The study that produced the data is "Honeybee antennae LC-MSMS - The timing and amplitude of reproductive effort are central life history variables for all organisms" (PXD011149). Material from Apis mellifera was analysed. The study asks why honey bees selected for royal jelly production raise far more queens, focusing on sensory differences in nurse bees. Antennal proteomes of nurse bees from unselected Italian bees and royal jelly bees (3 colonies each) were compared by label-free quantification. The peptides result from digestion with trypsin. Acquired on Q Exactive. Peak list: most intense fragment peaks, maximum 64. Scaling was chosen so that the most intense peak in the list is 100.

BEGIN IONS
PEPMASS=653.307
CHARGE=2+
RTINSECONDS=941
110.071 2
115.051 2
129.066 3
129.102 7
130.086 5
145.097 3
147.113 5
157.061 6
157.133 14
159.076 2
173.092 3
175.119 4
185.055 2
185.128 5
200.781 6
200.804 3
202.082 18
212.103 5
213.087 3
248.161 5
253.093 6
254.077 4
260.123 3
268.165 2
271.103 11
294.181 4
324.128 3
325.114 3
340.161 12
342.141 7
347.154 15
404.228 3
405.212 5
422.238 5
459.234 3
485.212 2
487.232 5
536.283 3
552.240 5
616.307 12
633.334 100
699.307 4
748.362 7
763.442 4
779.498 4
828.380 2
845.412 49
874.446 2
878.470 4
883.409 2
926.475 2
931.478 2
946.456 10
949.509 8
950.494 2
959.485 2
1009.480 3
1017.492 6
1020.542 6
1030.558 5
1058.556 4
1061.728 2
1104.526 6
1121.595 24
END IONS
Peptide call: NSSATPDPNQFK, confident, 99%
Modifications: none
Formula: C55H84N16O21
Matched intensity: 69%
Bonds covered: 10 of 11
From protein: Sterol carrier protein 2 (408904, A0A7M7H2V0)
Species: Apis mellifera
Peak labels: y1-H2O+ 129.102, y1-NH3+ 130.086, int AT-CO 145.097, y1+ 147.113, int SA 159.076, int AT 173.092, b2-NH3+ 185.055, b2+ 202.082, int PN 212.103, int PD 213.087, int SAT 260.123, b3-H2O+ 271.103, y2+ 294.181, int PNQ 340.161, b4-H2O+ 342.141, int SSAT 347.154, y3-H2O+ 404.228, y3-NH3+ 405.212, y3+ 422.238, int PNQF 487.232, y4+ 536.283, int PDPNQ 552.240, y5-NH3+ 616.307, y5+ 633.334, int PDPNQF 699.307, y6+ 748.362, y7-NH3+ 828.380, y7+ 845.412, y8+ 946.456, y9+ 1017.492, y10+ 1104.526
Looks chimeric with: AITAADRPYVTK, charge 2, m/z 653.36; its peaks: b2+ 185.128, y2+ 248.161, y6+ 763.442, y7+ 878.470, y8+ 949.509, y9+ 1020.542, b10+ 1058.556, y10+ 1121.595